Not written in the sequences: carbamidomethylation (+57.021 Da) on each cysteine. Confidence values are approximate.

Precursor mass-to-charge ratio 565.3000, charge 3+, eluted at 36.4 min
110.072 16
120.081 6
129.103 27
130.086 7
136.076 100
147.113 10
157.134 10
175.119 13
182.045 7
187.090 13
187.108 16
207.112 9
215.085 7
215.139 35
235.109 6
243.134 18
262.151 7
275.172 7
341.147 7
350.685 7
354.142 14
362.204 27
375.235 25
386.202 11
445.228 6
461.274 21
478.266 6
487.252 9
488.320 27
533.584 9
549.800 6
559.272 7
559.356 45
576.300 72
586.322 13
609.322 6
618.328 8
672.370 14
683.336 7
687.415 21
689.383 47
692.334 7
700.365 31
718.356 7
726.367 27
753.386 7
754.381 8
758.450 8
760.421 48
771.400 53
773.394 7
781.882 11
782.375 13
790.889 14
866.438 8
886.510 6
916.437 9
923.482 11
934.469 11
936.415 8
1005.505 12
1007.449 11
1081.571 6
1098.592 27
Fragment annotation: y1 +K at 147.113, y2 +Q at 275.172, y3 +S at 362.204, y4 +V at 461.274, y5 +N(deam) at 576.300, y6 +I at 689.383, y7 +A at 760.421, y8 +Y at 923.482, b5 at 487.252, b6 +V at 586.322, b7 +N at 700.365, b7++ at 350.685, b8 +A at 771.400, b8++ at 386.202, b9 +Y at 934.469, b10 +A at 1005.505, y1-H2O at 129.103, y1-NH3 at 130.086, y5-NH3 at 559.272, b7-NH3 at 683.336, b8-H2O at 753.386, b8-NH3 at 754.381, a7 at 672.370, int. SV at 187.108, int. AY-CO at 207.112, int. AY at 235.109, immonium Y at 136.076
What it could be:
- KVDGSVNAYAIN(deam)VSQK, 99%
Mods: deamidation on N12
Monoisotopic mass: 1692.8683 Da
Precursor error: +5.8 ppm
Intensity explained: 55%
Source protein: U4/U6.U5 small nuclear ribonucleoprotein 27 kDa protein (SNRNP27, Q8WVK2)
Neutral mass: 1692.878 Da

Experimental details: Species sampled: Homo sapiens. Proteolysis was carried out with trypsin. Fragmentation mode: HCD.